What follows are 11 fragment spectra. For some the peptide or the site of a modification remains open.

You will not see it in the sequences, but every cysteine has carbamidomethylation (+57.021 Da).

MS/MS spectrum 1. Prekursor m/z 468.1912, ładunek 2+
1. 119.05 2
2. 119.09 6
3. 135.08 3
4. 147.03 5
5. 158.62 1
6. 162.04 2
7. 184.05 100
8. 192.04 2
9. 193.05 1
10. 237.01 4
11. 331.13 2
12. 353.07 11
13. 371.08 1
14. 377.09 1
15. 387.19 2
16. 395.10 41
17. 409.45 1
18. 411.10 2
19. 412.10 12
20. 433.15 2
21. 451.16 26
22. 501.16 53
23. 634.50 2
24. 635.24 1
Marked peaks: no ion series assigned
Peptide call: no reliable match

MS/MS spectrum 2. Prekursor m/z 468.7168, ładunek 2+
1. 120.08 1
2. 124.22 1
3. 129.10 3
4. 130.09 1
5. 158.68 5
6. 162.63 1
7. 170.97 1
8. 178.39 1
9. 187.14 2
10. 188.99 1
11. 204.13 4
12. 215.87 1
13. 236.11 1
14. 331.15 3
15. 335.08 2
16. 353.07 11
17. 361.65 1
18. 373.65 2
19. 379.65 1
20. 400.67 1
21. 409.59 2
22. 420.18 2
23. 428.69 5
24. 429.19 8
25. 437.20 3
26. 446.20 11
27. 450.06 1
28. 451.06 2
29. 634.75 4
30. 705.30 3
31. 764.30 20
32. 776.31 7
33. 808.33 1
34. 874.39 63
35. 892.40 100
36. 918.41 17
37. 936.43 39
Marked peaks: no ion series assigned
Peptide call: no reliable match

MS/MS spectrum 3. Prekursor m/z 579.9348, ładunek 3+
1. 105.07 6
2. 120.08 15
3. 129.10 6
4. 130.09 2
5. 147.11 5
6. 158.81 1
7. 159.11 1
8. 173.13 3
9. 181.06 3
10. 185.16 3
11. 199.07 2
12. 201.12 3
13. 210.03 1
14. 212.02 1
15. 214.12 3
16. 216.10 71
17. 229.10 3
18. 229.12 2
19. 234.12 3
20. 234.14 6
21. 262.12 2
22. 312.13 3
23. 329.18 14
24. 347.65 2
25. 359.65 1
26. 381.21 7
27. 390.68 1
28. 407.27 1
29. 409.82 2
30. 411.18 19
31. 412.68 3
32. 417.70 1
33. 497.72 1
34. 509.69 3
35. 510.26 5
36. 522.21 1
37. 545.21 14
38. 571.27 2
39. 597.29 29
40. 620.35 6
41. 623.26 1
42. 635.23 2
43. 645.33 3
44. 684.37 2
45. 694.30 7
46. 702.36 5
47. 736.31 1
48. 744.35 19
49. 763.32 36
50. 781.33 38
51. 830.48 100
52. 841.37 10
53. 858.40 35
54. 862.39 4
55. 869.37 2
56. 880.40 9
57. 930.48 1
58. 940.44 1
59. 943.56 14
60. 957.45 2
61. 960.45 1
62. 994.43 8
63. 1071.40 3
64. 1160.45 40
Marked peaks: no ion series assigned
Peptide call: unknown

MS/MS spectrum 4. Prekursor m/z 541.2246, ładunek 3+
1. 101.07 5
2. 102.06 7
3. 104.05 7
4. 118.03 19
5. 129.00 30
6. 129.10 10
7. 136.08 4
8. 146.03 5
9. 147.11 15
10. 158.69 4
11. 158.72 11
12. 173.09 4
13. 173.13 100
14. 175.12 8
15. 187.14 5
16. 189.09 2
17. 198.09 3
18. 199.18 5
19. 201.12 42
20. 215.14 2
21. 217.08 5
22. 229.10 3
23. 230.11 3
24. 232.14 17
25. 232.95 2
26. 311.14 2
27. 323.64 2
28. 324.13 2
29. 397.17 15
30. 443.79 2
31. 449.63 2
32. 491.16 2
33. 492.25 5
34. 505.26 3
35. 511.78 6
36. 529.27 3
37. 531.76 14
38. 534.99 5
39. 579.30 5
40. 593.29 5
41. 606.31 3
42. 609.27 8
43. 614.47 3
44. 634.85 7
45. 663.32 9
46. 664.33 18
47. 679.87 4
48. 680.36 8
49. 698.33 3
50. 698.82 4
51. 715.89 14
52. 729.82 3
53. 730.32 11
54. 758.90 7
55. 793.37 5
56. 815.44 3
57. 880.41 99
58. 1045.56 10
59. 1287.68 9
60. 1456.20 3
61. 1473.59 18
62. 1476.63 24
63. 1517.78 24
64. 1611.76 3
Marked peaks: no ion series assigned
Peptide call: none found

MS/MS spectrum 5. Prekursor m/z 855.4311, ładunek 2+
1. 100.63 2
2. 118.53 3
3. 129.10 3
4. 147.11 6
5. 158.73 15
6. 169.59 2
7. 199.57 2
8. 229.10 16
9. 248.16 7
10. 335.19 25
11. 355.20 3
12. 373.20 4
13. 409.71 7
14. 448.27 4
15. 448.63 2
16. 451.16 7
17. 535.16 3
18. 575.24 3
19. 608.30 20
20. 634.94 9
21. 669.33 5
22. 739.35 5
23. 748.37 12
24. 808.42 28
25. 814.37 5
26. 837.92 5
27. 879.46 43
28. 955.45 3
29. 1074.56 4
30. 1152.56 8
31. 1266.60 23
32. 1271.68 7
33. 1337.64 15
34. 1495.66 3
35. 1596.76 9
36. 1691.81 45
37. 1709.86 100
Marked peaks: no ion series assigned
Peptide call: no reliable match

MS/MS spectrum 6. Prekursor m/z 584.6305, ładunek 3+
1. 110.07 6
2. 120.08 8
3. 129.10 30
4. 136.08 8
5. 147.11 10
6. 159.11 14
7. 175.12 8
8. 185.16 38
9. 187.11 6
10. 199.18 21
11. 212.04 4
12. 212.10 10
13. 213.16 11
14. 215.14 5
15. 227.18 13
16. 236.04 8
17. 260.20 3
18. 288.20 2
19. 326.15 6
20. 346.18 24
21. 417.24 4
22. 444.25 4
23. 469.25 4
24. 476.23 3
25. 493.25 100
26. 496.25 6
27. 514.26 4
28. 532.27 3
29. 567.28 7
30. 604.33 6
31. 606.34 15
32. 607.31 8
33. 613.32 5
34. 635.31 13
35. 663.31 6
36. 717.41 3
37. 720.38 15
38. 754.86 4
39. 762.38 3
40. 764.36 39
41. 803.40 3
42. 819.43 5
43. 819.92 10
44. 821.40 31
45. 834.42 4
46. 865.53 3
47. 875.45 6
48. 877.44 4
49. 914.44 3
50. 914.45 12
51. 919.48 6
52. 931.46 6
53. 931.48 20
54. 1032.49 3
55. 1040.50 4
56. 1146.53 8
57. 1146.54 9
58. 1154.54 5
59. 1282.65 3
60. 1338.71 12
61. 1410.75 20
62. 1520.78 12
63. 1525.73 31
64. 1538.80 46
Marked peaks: 120.08 (immonium F), 136.08 (immonium Y), 159.11 (a2), 175.12 (y1), 187.11 (b2), 326.15 (int(PNN)), 346.18 (y3), 444.25 (b4), 476.23 (y4-NH3), 493.25 (y4), 606.34 (y5), 607.31 (b5), 720.38 (y6), 803.40 (b7-H2O), 821.40 (b7), 834.42 (y7), 914.45 (y8-NH3), 931.48 (y8), 1032.49 (b9), 1146.54 (b10)
Peptide call: SVKEYVDPNNIFGNR, almost certain

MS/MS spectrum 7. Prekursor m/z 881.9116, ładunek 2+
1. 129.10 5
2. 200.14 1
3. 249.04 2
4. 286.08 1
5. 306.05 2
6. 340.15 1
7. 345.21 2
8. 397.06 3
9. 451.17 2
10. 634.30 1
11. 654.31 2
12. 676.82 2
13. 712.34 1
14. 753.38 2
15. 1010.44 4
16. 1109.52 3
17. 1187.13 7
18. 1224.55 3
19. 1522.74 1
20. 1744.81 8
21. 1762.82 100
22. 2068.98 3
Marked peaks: 129.10 (y1-H2O), 340.15 (b3), 345.21 (y3), 654.31 (b6), 676.82 (y12^2), 712.34 (y13^2), 753.38 (b7), 1010.44 (y9), 1109.52 (y10), 1224.55 (y11), 1522.74 (y14), 1762.82 (precursor)
Peptide call: [Gln->pyro-Glu]-QEVAKDVTSETSCPTK, highly likely

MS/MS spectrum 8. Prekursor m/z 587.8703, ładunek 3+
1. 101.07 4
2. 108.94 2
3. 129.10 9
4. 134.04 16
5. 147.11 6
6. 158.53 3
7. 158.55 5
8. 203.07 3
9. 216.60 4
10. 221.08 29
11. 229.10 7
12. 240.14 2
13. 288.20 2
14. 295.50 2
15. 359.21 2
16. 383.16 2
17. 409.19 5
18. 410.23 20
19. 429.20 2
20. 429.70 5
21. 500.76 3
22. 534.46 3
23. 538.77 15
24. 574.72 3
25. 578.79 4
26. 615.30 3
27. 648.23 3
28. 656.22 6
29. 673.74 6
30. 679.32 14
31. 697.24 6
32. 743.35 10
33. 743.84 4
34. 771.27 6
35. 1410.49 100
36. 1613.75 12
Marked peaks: 134.04 (y1), 203.07 (y2-H2O), 221.08 (y2), 574.72 (b10^2), 648.23 (b11^2), 697.24 (b12-NH3^2), 771.27 (b13^2), 1410.49 (b12)
Peptide call: VNGDDHHEEDM[Oxidation]DMSD, highly likely

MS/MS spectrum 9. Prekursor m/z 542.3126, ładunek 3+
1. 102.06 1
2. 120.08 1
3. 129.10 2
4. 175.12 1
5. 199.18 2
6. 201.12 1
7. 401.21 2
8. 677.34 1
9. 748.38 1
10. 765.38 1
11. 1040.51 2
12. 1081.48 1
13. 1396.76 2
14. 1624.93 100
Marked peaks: 102.06 (immonium E), 175.12 (y1), 1624.93 (precursor)
Peptide call: RRLELQLQEVQGR, about even

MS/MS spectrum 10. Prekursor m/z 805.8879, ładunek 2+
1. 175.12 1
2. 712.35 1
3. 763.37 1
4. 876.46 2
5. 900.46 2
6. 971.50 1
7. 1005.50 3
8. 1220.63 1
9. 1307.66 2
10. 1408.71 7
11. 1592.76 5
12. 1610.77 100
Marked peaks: 175.12 (y1), 763.37 (y6), 876.46 (y7), 1005.50 (y8), 1220.63 (y10), 1307.66 (y11), 1408.71 (y12), 1610.77 (precursor)
Peptide call: SDTSSKEIEEAMKR, highly likely

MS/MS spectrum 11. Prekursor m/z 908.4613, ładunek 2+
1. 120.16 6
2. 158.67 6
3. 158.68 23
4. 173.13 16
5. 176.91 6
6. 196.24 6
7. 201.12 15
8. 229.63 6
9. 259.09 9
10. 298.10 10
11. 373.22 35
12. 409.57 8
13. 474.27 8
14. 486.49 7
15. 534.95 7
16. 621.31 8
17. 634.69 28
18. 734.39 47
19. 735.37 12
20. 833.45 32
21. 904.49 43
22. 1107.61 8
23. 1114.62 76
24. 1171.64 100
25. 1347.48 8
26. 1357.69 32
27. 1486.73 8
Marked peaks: 173.13 (a2), 201.12 (b2), 259.09 (int(EE)), 373.22 (y3), 474.27 (y4), 621.31 (y5), 734.39 (y6), 735.37 (y14-NH3^2), 833.45 (y7), 904.49 (y8), 1114.62 (y10), 1171.64 (y11)
Peptide call: SLEEGEGPIAVIM[Oxidation]TPTR, almost certain

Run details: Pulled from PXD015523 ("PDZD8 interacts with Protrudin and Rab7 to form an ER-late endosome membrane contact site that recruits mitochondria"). The specimen is from Homo sapiens. The study identifies interaction partners of the ER protein PDZD8 and of Protrudin (ZFYVE27) to characterise an ER–late endosome membrane contact site. Endogenous proteins were immunoprecipitated from crosslinked HCT116 cells with anti-PDZD8 or anti-Protrudin antibodies, or without antibody as control, in three biological replicates each, and analysed by label-free mass spectrometry. The proteins were cleaved with trypsin. Source instrument: Q Exactive Plus. Fragment m/z values are singly charged equivalents where a charge could be assigned, and as recorded otherwise.